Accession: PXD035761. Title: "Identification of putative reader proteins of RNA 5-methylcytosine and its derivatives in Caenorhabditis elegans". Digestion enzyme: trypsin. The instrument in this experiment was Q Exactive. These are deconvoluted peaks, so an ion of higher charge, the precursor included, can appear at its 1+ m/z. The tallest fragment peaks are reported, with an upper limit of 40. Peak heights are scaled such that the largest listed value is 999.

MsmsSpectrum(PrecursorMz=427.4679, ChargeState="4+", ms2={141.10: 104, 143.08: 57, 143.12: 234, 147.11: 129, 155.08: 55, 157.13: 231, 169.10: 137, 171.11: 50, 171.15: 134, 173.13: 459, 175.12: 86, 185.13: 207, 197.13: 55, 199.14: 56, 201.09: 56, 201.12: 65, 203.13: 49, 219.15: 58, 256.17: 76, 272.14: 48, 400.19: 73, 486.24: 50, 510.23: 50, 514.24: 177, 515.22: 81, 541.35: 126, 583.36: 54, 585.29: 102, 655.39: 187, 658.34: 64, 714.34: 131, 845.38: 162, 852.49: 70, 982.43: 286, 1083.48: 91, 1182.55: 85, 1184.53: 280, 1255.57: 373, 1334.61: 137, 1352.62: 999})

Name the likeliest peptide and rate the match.
1) LAAVPATTHMEHLC[Carbamidomethyl]R (0.99)

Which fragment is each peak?
175.12: y1, 585.29: y4, 714.34: y5, 845.38: y6, 982.43: y7, 1083.48: y8, 1184.53: y9, 1255.57: y10, 1352.62: y11, 185.13: b2, 256.17: b3, 1334.61: y11-H2O, 157.13: a2, 141.10: int. PA-CO, 143.08: int. AA, 143.12: int. AV-CO, 169.10: int. PA, 171.11: int. AV, 197.13: int. VP

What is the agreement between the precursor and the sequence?
The error is +1.9 ppm relative to the theoretical m/z of 427.4671.

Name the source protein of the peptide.
Pyruvate kinase (pyk-1, B7WNA0), residues 404 to 418.

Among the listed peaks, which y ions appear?
y1, y4, y5, y6, y7, y8, y9, y10 and y11.

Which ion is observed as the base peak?
At m/z 1352.62: y11, corresponding to the last 11 residues (PATTHMEHLCR), charge 1+.